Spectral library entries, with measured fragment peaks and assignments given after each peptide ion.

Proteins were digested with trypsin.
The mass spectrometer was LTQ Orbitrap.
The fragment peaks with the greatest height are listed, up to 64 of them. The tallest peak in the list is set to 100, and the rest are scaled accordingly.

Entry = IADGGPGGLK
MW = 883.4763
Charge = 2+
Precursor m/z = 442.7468
peak_mz  intensity  label
110.07  56
120.08  7
129.06  7
129.10  35  y1-H2O
130.09  23  y1-NH3
136.08  44
147.11  34  y1
157.13  54  a2
164.12  13
175.12  16
185.13  27  b2
197.13  33
198.13  5
209.14  61
212.10  10
215.14  21
216.14  7
229.13  5
234.15  23
237.13  29
245.07  5
260.20  12  y2
279.10  8
297.19  11
317.22  26  y3
325.18  8
326.15  7
333.15  7
345.17  14
349.18  9
363.19  9
366.13  5
366.19  7
384.20  5
390.18  7
411.23  7
423.17  9
439.23  5
458.24  16
471.29  36  y5
475.26  7
478.21  21
494.20  8
495.20  6
502.30  12
512.22  7
526.27  6
528.31  23  y6
536.24  7
585.34  71  y7
598.31  6
608.27  5
626.30  17
641.27  27
642.29  12
649.37  48
650.36  9
682.36  10  y8-H2O
700.36  100  y8
711.39  6
748.44  26
753.38  8
771.40  100  y9
773.40  8
Confidence: 0.99

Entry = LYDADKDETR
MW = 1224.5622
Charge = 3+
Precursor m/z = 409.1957
peak_mz  intensity  label
110.07  59
120.08  28
129.10  58
130.09  12
136.08  100  Imm-Y
136.10  6
141.07  7
147.11  17
158.09  13  y1-NH3
159.08  21
166.06  16
169.13  20
175.12  63  y1
187.07  12
187.14  11
195.09  11
197.13  14
226.12  14
228.11  11
229.13  9
233.09  9
233.17  11
244.13  7
249.16  19  a2
251.10  11
272.18  19
273.13  21
276.17  35  y2
277.17  8
279.10  15
284.10  18
297.15  8
301.13  35
310.12  7
324.67  12  y5^2
327.67  61
345.23  36
359.17  16
359.68  6
377.22  9
382.18  9  y6^2
387.19  8
391.68  17
401.21  11
405.21  24  y3
417.70  14  y7^2
418.22  14
460.25  18
475.21  17  y8^2
517.27  86
520.24  53  y4
540.29  15
620.28  24
635.31  10
648.33  40  y5
653.37  10
654.34  13
661.36  7
679.34  10
719.34  7
722.34  16
763.36  29  y6
834.40  20  y7
949.43  15  y8
Confidence: 0.99

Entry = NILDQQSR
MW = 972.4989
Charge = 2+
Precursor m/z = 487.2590
peak_mz  intensity  label
115.05  3
120.08  4
136.08  5
157.13  6
158.09  2  y1-NH3
175.12  11  y1
185.13  3
193.10  4
199.18  10  int(IL-CO)
200.14  3  a2
200.18  1
201.12  4
212.10  2
216.10  2  int(QS)
227.14  13
227.18  2  int(IL)
228.13  19  b2
229.12  3
244.09  3  int(DQ)
255.11  2
272.14  4
289.16  6
320.14  2
333.15  2
341.22  2  b3
342.20  3  int(ILD)
345.14  1
356.16  5
357.17  3
368.67  1
372.20  2  y3-H2O
373.19  4  y3-NH3
384.15  2
390.21  11  y3
431.74  1
466.25  4
469.21  3
470.20  2
474.24  1
483.23  2
484.22  2
500.26  6  y4-H2O
501.25  10  y4-NH3
518.27  51  y4
537.29  2
566.26  2
572.27  1
598.26  2
599.25  2
615.28  5  y5-H2O
616.27  10  y5-NH3
617.27  2
618.32  1
633.30  100  y5
643.27  1
652.32  3
688.35  1
728.37  3  y6-H2O
729.36  5
746.38  60  y6
756.36  1
765.41  2
859.46  10  y7
860.48  5
Confidence: 0.99